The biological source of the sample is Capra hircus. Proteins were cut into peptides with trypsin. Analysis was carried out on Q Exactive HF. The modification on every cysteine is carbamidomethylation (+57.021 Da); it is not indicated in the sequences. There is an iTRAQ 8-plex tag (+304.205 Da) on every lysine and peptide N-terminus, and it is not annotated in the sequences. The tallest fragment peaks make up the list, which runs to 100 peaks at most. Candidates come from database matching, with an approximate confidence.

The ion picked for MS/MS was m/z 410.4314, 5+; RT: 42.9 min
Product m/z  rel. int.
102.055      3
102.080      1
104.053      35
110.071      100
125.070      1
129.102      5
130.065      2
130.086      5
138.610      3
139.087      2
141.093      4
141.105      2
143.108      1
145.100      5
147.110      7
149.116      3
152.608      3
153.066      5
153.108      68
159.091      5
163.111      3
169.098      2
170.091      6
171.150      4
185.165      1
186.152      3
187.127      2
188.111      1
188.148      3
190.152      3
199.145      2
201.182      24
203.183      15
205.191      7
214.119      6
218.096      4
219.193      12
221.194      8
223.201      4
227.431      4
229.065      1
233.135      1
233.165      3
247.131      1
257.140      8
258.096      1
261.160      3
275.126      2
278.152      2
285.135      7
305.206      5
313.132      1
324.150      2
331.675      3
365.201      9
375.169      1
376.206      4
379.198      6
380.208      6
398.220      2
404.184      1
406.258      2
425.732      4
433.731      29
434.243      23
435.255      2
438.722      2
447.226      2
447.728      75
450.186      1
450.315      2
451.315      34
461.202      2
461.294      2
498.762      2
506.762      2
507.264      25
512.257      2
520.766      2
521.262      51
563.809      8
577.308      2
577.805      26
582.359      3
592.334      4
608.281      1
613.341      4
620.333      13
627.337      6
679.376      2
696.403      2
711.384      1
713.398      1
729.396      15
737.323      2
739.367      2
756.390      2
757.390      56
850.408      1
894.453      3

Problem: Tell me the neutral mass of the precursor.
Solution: M = (m/z − 1.00728) × 5 = 2047.121 Da.

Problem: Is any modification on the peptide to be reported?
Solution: No, none to report.

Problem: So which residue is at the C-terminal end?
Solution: Lysine (K).

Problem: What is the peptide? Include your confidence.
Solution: EWHHFLVVNMK
Match confidence: 0.99

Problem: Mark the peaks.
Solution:
* 102.055 = E immonium
* 104.053 = M immonium
* 110.071 = H immonium
* 159.091 = W immonium
* 171.150 = internal VV-CO
* 199.145 = internal VV
* 214.119 = internal VN
* 233.165 = internal FL-CO
* 247.131 = internal HH-CO
* 257.140 = internal HF-CO
* 261.160 = internal FL
* 275.126 = internal HH
* 285.135 = internal HF
* 379.198 = b3(2+)
* 398.220 = internal HFL
* 406.258 = a1
* 438.722 = b4-H2O(2+)
* 447.728 = b4(2+)
* 451.315 = y1
* 461.202 = internal WHH
* 512.257 = b5-H2O(2+)
* 521.262 = b5(2+)
* 577.805 = b6(2+)
* 582.359 = y2
* 592.334 = a2
* 620.333 = b2
* 627.337 = b7(2+)
* 679.376 = y3-NH3
* 696.403 = y3
* 729.396 = a3
* 757.390 = b3
* 894.453 = b4